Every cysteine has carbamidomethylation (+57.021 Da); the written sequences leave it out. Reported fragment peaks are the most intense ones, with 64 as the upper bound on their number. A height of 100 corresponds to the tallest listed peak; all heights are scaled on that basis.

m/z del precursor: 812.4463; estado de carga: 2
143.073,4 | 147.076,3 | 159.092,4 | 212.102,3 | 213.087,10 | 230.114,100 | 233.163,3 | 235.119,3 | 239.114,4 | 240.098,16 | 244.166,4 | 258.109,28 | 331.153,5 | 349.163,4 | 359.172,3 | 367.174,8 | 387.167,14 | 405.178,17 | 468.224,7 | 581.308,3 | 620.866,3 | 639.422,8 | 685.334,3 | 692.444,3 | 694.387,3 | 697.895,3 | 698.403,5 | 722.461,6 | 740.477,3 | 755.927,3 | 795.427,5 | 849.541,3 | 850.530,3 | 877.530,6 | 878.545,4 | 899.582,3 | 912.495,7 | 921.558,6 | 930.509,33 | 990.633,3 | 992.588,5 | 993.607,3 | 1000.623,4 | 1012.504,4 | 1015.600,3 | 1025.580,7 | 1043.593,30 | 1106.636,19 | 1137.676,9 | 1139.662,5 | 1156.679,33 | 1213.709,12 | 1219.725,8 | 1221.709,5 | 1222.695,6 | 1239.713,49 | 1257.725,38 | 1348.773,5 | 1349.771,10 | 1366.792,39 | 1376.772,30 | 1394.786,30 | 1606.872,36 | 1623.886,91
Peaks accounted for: 244.166 (y2) | 849.541 (y7) | 1106.636 (y10) | 1219.725 (y11) | 1366.792 (y12) | 258.109 (b2) | 405.178 (b3) | 1348.773 (y12-H2O) | 1349.771 (y12-NH3) | 240.098 (b2-H2O) | 387.167 (b3-H2O) | 230.114 (a2) | 1623.886 (p)
Suggested sequence: EQFIDAANIIKHPK
Confidence: low

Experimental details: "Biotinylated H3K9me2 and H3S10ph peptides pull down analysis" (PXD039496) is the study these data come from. The specimen is from Mus musculus. The sample: strain: EGFP-SSC cell line; material: spermatogonial stem cell lysate; treatment: H3K9me2 peptide bait; time: 48 h differentiation co-culture; extract: biotin-streptavidin peptide pull-down, on-bead digest. Digestion of the proteins employed trypsin. Instrument used: Orbitrap Fusion Lumos. Fragment peaks have been charge-reduced to 1+ wherever their charge could be determined.